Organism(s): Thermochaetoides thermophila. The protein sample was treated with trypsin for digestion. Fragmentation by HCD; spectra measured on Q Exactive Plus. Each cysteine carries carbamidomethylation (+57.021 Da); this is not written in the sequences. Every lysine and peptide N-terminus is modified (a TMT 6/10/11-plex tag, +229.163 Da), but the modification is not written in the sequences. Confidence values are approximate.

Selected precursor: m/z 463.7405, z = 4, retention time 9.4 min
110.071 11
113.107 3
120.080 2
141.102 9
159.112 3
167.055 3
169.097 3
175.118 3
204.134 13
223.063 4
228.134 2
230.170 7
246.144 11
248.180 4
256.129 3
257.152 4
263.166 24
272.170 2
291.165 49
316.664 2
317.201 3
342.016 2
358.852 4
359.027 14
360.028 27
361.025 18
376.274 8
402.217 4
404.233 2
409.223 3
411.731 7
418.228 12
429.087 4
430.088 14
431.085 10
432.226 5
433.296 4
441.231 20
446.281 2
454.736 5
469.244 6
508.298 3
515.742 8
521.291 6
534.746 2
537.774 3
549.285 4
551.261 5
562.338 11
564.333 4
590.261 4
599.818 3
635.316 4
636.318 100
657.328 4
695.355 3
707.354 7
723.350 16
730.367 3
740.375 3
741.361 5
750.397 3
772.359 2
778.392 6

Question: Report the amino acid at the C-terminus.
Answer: That is arginine (R).

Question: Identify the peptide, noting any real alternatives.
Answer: DGFTGAHDAPEPRPR - 0.90

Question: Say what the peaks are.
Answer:
ion	m/z
immonium H	110.071
immonium F	120.080
y1	175.118
tag ion	230.170
y4(2+)	263.166
y2	272.170
a1	317.201
y9(3+)	358.852
b2	402.217
y7(2+)	411.731
y8(2+)	469.244
y4-NH3	508.298
b8(2+)	515.742
a3	521.291
y9(2+)	537.774
b3	549.285
b9(2+)	551.261
b5	707.354
a6	750.397
b6	778.392